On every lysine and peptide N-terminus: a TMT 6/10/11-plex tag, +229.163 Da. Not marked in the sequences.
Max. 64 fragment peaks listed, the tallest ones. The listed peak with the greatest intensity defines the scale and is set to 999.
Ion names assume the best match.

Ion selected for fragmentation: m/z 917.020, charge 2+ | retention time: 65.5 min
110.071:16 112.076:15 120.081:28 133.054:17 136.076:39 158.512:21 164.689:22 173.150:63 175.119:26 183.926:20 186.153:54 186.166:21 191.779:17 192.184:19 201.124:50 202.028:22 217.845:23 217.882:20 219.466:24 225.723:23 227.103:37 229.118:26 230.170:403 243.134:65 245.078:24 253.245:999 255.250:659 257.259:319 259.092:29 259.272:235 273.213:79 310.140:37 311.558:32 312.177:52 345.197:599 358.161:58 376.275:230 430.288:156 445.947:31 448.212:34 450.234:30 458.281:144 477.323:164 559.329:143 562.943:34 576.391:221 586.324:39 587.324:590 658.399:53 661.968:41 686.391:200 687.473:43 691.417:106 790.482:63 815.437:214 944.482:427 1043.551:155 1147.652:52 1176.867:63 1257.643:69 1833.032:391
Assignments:
ion	m/z
y1 +K	376.28
y2 +T	477.32
y3 +V	576.39
y4 +D	691.42
y5 +V	790.48
y8 +EEV	1147.65
b1 +D	345.20
b2 +I	458.28
b3 +E	587.32
b4 +V	686.39
b5 +E	815.44
b6 +E	944.48
b7 +V	1043.55
b9 +VD	1257.64
a2	430.29
a3	559.33
a4	658.40
parent	1833.03
int VT	201.12
int EV	229.12
int IE	243.13
int EE	259.09
int EVE	358.16
whole tag	230.17
Top hit: DIEVEEVVDVTK 99%
PTMs: only the fixed ones; Calculated mass: 1832.0185 Da; Share of listed intensity explained: 58%; Bond coverage: 11 of 11; Protein match: Eukaryotic translation initiation factor 3 subunit B (KIW84_051174, A0A9D4WLU4); Location: 698-709; Measured neutral mass: 1832.025 Da; Order not shown by the fragments: none

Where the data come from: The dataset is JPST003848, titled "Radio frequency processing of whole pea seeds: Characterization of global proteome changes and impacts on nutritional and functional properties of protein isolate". The sample was sourced from Lathyrus oleraceus subsp. oleraceus. Sample details: material: seed protein isolate. The digesting enzyme was trypsin. The experiment used Q Exactive as its mass spectrometer.